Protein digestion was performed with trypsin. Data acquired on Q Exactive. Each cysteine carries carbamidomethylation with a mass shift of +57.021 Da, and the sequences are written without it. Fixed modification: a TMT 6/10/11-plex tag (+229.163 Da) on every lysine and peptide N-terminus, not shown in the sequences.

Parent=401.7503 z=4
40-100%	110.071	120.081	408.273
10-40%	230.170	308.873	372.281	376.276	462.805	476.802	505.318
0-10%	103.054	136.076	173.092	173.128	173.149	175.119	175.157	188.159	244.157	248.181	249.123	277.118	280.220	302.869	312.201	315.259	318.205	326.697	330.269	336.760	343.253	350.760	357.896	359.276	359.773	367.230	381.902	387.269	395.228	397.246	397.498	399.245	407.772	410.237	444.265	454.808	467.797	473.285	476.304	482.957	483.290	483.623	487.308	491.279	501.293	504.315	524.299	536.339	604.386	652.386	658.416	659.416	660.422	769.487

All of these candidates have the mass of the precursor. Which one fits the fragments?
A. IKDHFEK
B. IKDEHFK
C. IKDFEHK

Option: A; peptide: IKDHFEK. Looking at matched b and y ions, we get 12 for A, 6 for B and 6 for C.

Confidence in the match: near certain, 99%
Fragment matches: 110.071 [imm(H)], 120.081 [imm(F)], 230.170 [whole tag], 244.157 [y2-18(2+)], 249.123 [internal FE-28], 277.118 [internal FE], 315.259 [a1], 318.205 [b4(3+)], 326.697 [y3(2+)], 343.253 [b1], 350.760 [b2(2+)], 367.230 [b5(3+)], 376.276 [y1], 395.228 [y4(2+)], 397.246 [precursor-18(4+)], 397.498 [precursor-18(4+) M+1], 408.273 [b3(2+)], 410.237 [b6(3+)], 467.797 [b4-18(2+)], 476.802 [b4(2+)], 487.308 [y2-18], 505.318 [y2], 652.386 [y3]